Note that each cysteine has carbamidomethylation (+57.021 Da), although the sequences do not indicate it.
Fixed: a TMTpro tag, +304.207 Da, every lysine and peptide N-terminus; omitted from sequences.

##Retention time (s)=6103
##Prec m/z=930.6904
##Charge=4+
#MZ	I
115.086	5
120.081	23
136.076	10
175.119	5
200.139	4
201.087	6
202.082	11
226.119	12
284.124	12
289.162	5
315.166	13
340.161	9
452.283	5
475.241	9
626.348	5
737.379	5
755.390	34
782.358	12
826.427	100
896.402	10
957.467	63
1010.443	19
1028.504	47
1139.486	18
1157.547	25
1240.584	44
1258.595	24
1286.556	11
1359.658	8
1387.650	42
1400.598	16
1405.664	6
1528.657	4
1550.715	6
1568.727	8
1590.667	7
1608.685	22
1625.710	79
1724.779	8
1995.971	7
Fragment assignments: y1 at 175.119, y2 at 289.162, y3 at 475.241, y6 at 782.358, y7 at 896.402, y8 at 1010.443, y9 at 1139.486, y10 at 1286.556, y11 at 1400.598, y12 at 1528.657, y13 at 1625.710, y14 at 1724.779, b1 at 452.283, b3 at 626.348, b4 at 755.390, b5 at 826.427, b6 at 957.467, b7 at 1028.504, b8 at 1157.547, b9 at 1258.595, b10 at 1405.664, b11 at 1568.727, b15 at 1995.971, y13-NH3 at 1608.685, b4-H2O at 737.379, b9-H2O at 1240.584, b10-H2O at 1387.650, b11-H2O at 1550.715, EA internal at 201.087, SN internal at 202.082, PQ internal at 226.119, LSN internal at 315.166, PQN internal at 340.161, imm(F) at 120.081, imm(Y) at 136.076
Possible sequences:
#1 FSSEAMAETFYLSNIVPQNFENNSGYWNR (99%)
Molecular formula: C161[13C]7H240N40[15N]2O52S
Error: +0.1 ppm
Explained intensity: 95%
Cleavages seen: 22 of 28
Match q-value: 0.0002
Organism: Rattus norvegicus
Neutral mass: 3718.732 Da
Stretches of unproven order: L12-I15, S24-Y26

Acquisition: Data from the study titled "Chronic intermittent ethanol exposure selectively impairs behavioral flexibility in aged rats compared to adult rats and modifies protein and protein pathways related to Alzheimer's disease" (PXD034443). The sample was sourced from Rattus norvegicus. Sample details: material: hippocampus; time: aged (70 weeks old at start); tmt mix: ethanol gavage and water gavage rats; fraction: 7. Peptides were generated by digestion with trypsin. Measured on Q Exactive HF.